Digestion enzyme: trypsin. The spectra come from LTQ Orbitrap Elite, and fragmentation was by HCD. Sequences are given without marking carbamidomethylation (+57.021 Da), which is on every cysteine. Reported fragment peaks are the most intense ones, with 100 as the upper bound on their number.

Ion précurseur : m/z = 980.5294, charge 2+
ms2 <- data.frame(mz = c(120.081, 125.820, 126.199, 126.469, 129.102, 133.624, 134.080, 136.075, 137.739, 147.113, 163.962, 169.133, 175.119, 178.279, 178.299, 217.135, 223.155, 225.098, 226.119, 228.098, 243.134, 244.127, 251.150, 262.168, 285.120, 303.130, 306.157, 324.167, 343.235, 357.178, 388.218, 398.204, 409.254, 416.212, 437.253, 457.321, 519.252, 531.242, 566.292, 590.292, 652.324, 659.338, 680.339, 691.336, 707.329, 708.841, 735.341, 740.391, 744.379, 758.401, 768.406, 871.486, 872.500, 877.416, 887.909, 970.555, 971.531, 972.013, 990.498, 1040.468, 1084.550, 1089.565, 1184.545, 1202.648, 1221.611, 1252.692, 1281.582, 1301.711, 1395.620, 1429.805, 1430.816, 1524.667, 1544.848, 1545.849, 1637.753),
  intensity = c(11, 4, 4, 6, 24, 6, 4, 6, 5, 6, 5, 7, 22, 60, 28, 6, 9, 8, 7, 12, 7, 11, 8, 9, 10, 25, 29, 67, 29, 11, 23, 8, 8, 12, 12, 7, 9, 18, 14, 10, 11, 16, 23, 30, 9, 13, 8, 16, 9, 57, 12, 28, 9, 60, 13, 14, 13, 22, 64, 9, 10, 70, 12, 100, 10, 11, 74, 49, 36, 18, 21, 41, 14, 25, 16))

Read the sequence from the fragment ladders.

The precursor has m/z 980.5294 and charge 2+, which gives a neutral mass of 1959.044 Da.

Starting from water plus a proton (19.018), the y series reads from the C-terminus:
y1 175.119: +156.101 = R
y(n) 519.252: +344.133 = an unresolved gap
y(n) 590.292: +71.040 = A
y(n) 691.336: +101.044 = T
y(n) 877.416: +186.080 = W
y(n) 990.498: +113.082 = L/I
y(n) 1089.565: +99.067 = V
y(n) 1202.648: +113.083 = L/I
y(n) 1301.711: +99.063 = V
y(n) 1429.805: +128.094 = K
y(n) 1544.848: +115.043 = D
Remaining mass between the last y ion and MH+: 415.20 = an unresolved gap

Series: b; read from: N-terminus; start: a proton (1.007):
b(n) 303.130: +302.123 = an unresolved gap
b(n) 416.212: +113.082 = L/I
b(n) 531.242: +115.030 = D
b(n) 659.338: +128.096 = K
b(n) 758.401: +99.063 = V
b(n) 871.486: +113.085 = L/I
b(n) 970.555: +99.069 = V

Sequence with mass gaps: {302.123}LDKVLVLWTA{344.133}R. Mass does not tell L from I, so L stands for either.

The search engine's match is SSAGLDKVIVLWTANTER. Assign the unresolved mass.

302.123: SSAG, 302.123 by calculation
344.133: NTE, 344.133 by calculation
The whole peptide comes to 1959.043 Da, against 1959.044 measured.

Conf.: 99%
Peak identities: y1 175.12; b3-H2O 228.10; int. DK 244.13; b4-H2O 285.12; b4 303.13; int. AGLD 357.18; a5 388.22; b5-H2O 398.20; b5 416.21; y4 519.25; b6 531.24; y5 590.29; b7 659.34; y6 691.34; b8-H2O 740.39; b8 758.40; b9 871.49; y7 877.42; b10 970.56; precursor-H2O(2+) 971.53; precursor-NH3(2+) 972.01; y8 990.50; y9 1089.57; y10 1202.65; b12-NH3 1252.69; y11 1301.71; y12 1429.81; y12 iso1 1430.82; y13 1544.85; y13 iso1 1545.85
Likely co-fragmented peptide: VSHIENPGSFWCQLMR (2+), giving y2 306.16; b3 324.17; b4 437.25; b5 566.29; b6 680.34; y5 707.33; y10 1281.58; y11 1395.62; y12 1524.67; y13 1637.75